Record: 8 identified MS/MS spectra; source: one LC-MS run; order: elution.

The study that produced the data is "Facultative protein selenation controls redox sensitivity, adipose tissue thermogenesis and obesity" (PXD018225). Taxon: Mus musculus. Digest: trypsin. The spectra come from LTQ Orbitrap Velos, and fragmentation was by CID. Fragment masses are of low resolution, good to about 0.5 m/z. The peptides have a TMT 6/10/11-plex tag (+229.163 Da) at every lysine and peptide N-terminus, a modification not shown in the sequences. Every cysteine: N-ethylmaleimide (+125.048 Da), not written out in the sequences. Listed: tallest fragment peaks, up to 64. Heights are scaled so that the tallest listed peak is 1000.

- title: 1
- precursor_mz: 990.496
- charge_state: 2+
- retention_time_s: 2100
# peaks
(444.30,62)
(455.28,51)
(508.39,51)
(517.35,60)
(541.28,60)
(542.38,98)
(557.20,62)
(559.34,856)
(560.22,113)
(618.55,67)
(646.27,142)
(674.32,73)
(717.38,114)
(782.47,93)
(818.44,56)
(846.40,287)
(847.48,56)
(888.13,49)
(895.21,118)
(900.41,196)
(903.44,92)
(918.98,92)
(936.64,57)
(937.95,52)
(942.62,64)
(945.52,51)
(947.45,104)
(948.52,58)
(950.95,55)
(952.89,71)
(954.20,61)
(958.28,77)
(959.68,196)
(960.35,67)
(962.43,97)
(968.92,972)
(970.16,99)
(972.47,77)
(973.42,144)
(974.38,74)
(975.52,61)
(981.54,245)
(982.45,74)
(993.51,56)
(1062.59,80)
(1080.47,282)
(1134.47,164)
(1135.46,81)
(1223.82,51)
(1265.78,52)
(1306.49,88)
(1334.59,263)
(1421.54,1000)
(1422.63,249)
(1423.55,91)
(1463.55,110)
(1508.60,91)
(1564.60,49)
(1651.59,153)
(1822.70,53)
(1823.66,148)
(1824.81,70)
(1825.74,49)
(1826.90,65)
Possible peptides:
- VSTEAEFSPEDSPSIR (very strong)
Modified residues: only the fixed ones
Bonds covered: 11 of 15
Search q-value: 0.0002
Annotated peaks:
ion	m/z
y5	559.34
y6	674.32
y8	900.41
y10	1134.47
y12	1334.59
y13	1463.55
y14	1564.60
y15	1651.59
b3	517.35
b4	646.27
b5	717.38
b6	846.40
b7	993.51
b8	1080.47
b10	1306.49
b11	1421.54
b12	1508.60
y4-NH3	455.28
y5-H2O	541.28
b8-H2O	1062.59
a6	818.44
precursor-H2O++	981.54
y5 iso1	560.22
b6 iso1	847.48
y10 iso1	1135.46
b11 iso1	1422.63

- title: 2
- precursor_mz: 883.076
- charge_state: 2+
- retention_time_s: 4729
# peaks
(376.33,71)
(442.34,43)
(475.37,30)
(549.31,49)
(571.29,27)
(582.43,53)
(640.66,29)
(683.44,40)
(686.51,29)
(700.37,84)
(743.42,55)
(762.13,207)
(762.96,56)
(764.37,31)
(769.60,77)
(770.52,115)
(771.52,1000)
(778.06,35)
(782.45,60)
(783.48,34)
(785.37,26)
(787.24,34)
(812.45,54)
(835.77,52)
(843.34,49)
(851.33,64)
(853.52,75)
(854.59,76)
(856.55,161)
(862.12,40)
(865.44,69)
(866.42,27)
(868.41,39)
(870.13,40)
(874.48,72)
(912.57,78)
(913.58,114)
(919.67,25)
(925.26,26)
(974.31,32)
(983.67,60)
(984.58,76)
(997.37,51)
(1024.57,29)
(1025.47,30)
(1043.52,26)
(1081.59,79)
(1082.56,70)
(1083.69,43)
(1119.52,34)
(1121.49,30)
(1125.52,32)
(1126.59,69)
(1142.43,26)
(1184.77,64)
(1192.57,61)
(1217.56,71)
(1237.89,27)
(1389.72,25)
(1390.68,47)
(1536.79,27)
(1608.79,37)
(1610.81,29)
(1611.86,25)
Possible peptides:
- GPVVTVAPLGAVVK (strong)
Modified residues: only the fixed ones
Bonds covered: 6 of 13
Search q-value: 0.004
Annotated peaks:
ion	m/z
y1	376.33
y2	475.37
y7	912.57
y8	983.67
b4	582.43
b5	683.44
b6	782.45
b7	853.52
b13	1389.72
b6-H2O	764.37
b6 iso1	783.48

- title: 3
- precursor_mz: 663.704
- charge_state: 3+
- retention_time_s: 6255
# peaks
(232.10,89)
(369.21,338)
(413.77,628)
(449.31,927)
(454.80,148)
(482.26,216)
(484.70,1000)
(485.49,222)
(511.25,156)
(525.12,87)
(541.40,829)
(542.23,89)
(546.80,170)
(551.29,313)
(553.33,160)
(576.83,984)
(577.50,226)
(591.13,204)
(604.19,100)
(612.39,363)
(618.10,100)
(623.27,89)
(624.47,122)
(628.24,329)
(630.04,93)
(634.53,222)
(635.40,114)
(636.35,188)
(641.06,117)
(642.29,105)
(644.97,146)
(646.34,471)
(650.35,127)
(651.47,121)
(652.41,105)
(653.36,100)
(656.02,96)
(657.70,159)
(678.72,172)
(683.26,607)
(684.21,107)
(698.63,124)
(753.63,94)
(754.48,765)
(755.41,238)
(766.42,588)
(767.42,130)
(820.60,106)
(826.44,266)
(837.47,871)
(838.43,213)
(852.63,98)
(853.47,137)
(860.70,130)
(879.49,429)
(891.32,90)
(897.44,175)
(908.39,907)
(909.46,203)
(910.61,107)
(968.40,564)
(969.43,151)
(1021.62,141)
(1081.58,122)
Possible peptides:
- CPSIAAAIAAVNALHGR (very strong)
Modified residues: only the fixed ones
Bonds covered: 11 of 16
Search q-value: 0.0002
Annotated peaks:
ion	m/z
y2	232.10
y3	369.21
y4	482.26
y5	553.33
y7	766.42
y8	837.47
y9++	454.80
y10	1021.62
y10++	511.25
y11++	546.80
y13++	618.10
b5	826.44
b6	897.44
b7	968.40
b8	1081.58
b8++	541.40
b9++	576.83
b10++	612.39
b13++	754.48
y6-NH3	650.35
b15++ or b6-H2O	879.49
y9 or b16++	908.39
precursor-H2O+++	657.70
y7 iso1	767.42
y8 iso1	838.43
b7 iso1	969.43

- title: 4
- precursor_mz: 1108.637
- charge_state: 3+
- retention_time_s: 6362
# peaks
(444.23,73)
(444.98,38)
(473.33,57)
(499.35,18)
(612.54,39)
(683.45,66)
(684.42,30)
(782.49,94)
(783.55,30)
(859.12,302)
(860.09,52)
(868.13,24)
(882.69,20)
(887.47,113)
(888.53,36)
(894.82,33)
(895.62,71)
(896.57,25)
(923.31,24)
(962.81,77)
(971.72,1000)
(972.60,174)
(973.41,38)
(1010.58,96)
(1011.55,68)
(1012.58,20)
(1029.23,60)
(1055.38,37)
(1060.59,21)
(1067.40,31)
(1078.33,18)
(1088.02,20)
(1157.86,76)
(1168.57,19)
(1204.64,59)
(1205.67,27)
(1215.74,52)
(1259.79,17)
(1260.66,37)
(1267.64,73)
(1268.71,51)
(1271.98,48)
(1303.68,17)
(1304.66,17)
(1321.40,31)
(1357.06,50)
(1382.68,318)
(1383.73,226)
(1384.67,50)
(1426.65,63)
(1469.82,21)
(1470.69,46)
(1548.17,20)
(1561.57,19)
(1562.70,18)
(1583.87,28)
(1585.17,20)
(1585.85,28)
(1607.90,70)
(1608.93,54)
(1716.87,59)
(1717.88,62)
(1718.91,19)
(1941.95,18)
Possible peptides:
- GVLIAVLDTGVDPGAPGMQVTTDGKPK (very strong)
Modified residues: only the fixed ones
Bonds covered: 13 of 26
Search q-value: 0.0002
Annotated peaks:
ion	m/z
y2	473.33
y4	887.47
y4++	444.23
y7	1204.64
y12	1716.87
y12++	859.12
y15	1941.95
y15++	971.72
y16++	1029.23
y19++	1157.86
y22++	1321.40
y25++	1469.82
b3	499.35
b5	683.45
b6	782.49
b7	895.62
b8	1010.58
b10	1168.57
b11	1267.64
b12	1382.68
b15	1607.90
b20++	1060.59
b5 iso1	684.42
b6 iso1	783.55
y4 iso1	888.53
b7 iso1	896.57
b8 iso1	1011.55
y7 iso1	1205.67
b11 iso1	1268.71
b12 iso1	1383.73
b15 iso1	1608.93
y12 iso1	1717.88

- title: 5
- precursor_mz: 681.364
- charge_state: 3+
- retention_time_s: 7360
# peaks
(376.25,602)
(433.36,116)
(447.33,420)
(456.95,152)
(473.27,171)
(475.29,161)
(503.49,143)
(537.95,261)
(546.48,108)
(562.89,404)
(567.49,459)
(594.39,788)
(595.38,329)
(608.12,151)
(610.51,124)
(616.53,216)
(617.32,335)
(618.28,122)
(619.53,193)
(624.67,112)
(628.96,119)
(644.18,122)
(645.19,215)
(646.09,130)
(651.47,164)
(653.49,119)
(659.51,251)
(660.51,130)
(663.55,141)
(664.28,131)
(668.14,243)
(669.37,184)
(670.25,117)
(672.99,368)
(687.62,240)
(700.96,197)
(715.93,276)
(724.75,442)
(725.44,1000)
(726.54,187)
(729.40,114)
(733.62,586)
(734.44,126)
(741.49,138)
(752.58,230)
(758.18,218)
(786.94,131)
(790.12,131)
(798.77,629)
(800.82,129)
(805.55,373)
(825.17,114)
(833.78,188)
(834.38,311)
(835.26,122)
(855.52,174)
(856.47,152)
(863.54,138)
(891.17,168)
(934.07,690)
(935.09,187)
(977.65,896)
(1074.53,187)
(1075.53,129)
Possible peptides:
- SCETDALINFFAK (strong)
Modified residues: only the fixed ones
Bonds covered: 7 of 12
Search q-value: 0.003
Annotated peaks:
ion	m/z
y1	376.25
y2	447.33
y3	594.39
y4	741.49
y5	855.52
y12++	863.54
b7	1074.53
b7++	537.95
b9++	651.47
b10++	724.75
b11++	798.77
b12++	834.38
y3 iso1	595.38
b7 iso1	1075.53

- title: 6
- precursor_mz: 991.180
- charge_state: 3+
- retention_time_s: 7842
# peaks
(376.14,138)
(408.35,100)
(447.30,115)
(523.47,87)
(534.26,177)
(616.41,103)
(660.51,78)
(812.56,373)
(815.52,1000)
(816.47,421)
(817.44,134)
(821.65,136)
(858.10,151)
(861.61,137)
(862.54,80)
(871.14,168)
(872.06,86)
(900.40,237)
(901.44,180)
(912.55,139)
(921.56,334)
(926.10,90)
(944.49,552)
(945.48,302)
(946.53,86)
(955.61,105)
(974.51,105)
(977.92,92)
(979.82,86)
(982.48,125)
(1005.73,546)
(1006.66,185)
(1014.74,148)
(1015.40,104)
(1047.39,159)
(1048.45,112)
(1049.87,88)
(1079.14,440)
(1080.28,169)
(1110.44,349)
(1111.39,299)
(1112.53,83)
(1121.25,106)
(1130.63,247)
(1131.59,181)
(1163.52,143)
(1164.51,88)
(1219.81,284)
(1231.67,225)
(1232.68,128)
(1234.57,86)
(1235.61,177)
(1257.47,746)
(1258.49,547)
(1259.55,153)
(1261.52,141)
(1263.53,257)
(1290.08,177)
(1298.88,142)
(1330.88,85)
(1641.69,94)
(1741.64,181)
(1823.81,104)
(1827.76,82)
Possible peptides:
- EFFQDDVFPDTAVTWEPALSAK (strong)
Modified residues: only the fixed ones
Bonds covered: 11 of 21
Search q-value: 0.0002
Annotated peaks:
ion	m/z
y1	376.14
y2	447.30
y3	534.26
y6	815.52
y6++	408.35
y7	944.49
y8	1130.63
y9	1231.67
y9++	616.41
y14++	858.10
b7	1110.44
b8	1257.47
b12	1641.69
b12++	821.65
b13++	871.14
b14++	921.56
b15++	1014.74
b16++	1079.14
b18++	1163.52
b19++	1219.81
b20++	1263.53
b12-H2O++	812.56
b14-H2O	1823.81
b14-H2O++	912.55
b15-H2O++	1005.73
b21++ or y21-NH3++	1298.88
y6 iso1	816.47
y7 iso1	945.48
b7 iso1	1111.39
y8 iso1	1131.59
y9 iso1	1232.68
b8 iso1	1258.49

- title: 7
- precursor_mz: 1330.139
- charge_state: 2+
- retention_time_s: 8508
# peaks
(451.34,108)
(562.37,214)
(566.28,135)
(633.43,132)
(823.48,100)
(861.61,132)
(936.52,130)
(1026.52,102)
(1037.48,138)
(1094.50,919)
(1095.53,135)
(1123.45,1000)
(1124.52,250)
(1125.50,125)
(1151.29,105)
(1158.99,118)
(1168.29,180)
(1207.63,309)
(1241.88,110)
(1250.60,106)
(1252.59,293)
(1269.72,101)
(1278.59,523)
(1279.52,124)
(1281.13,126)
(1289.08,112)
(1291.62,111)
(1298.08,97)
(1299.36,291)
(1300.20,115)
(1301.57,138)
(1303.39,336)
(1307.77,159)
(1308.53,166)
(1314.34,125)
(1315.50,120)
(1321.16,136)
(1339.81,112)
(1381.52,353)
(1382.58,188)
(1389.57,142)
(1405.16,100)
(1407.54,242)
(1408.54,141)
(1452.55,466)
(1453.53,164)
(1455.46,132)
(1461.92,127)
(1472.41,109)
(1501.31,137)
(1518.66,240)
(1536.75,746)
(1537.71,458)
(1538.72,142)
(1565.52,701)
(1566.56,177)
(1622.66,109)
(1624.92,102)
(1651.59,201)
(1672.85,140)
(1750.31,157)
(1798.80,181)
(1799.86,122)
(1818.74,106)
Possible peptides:
- NAFACFDEEAIGTIQEDYLR (very strong)
Modified residues: only the fixed ones
Bonds covered: 14 of 19
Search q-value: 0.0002
Annotated peaks:
ion	m/z
y3	451.34
y4	566.28
y6	823.48
y7	936.52
y8	1037.48
y9	1094.50
y10	1207.63
y11	1278.59
y12	1407.54
y13	1536.75
y14	1651.59
y15	1798.80
b3	562.37
b4	633.43
b7	1123.45
b8	1252.59
b9	1381.52
b10	1452.55
b11	1565.52
b12	1622.66
y13-H2O	1518.66
b14-H2O	1818.74
precursor-H2O++	1321.16
y9 iso1	1095.53
b7 iso1	1124.52
y11 iso1	1279.52
b9 iso1	1382.58
y12 iso1	1408.54
b10 iso1	1453.53
y13 iso1	1537.71
b11 iso1	1566.56
y15 iso1	1799.86

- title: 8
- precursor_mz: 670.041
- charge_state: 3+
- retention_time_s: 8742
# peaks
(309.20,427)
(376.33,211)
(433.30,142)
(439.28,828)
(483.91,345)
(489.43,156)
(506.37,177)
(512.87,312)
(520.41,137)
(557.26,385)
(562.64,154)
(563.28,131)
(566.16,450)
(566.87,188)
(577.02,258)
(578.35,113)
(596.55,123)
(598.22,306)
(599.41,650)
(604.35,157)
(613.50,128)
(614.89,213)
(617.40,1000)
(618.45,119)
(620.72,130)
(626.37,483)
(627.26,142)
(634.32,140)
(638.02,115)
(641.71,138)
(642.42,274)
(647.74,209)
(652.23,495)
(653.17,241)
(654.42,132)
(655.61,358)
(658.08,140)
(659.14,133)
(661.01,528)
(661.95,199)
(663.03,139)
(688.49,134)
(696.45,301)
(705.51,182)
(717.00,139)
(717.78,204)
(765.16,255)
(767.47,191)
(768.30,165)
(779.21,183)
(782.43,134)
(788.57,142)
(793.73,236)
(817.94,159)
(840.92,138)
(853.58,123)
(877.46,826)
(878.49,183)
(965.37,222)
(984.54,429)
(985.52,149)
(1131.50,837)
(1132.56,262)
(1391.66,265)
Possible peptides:
- FYLLSMFPYPSGK (very strong)
Modified residues: only the fixed ones
Bonds covered: 8 of 12
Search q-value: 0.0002
Annotated peaks:
ion	m/z
y1	376.33
y2	433.30
y3	520.41
y4	617.40
y4++	309.20
y6	877.46
y6++	439.28
y7++	512.87
y8++	578.35
b5	853.58
b6	984.54
b7	1131.50
b7++	566.16
b8++	614.89
b9	1391.66
b9++	696.45
b11++	788.57
b6-H2O++	483.91
b7-H2O++	557.26
y4 iso1	618.45
y6 iso1	878.49
b6 iso1	985.52
b7 iso1	1132.56